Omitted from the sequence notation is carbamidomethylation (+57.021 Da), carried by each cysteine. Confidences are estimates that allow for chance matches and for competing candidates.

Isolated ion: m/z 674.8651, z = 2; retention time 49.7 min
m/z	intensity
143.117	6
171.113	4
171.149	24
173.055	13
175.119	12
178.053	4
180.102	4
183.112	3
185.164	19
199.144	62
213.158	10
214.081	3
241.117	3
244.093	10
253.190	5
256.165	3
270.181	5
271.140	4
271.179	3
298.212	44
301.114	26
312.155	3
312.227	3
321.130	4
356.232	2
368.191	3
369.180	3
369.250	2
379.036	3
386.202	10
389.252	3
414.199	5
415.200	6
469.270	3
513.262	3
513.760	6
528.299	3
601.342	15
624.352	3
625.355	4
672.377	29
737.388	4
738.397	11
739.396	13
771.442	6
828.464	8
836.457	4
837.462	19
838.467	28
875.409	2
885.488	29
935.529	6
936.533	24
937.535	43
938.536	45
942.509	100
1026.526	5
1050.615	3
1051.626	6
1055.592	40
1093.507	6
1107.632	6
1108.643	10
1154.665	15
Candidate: DGAGIVVNYATIR (0.85)
Mods: none
Molecular formula: C59H97N17O19
Calculated monoisotopic mass: 1347.7147 Da
Precursor mass error: +0.7 ppm
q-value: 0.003
From protein: ESAT-6-like protein (RAM_03690, A0A9R0NRC7)
Protein positions: 3-15
Protein's organism: Amycolatopsis mediterranei
Precursor neutral mass: 1347.716 Da
Cleavage: one end was not made by the enzyme
Order not fixed by the main ion series: D1-G2, N8-A10, T11-I12
Annotation:
173.055  b2
175.119  y1
244.093  b3
271.179  y2-NH3
301.114  b4
386.202  a5
389.252  y3
414.199  b5
513.262  b6
737.388  y6
836.457  y7
935.529  y8

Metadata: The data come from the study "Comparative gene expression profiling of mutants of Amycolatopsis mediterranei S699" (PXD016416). Organism of origin: Amycolatopsis mediterranei S699. Sample details: material: cells. Protein digestion was performed with trypsin. The instrument was Q Exactive.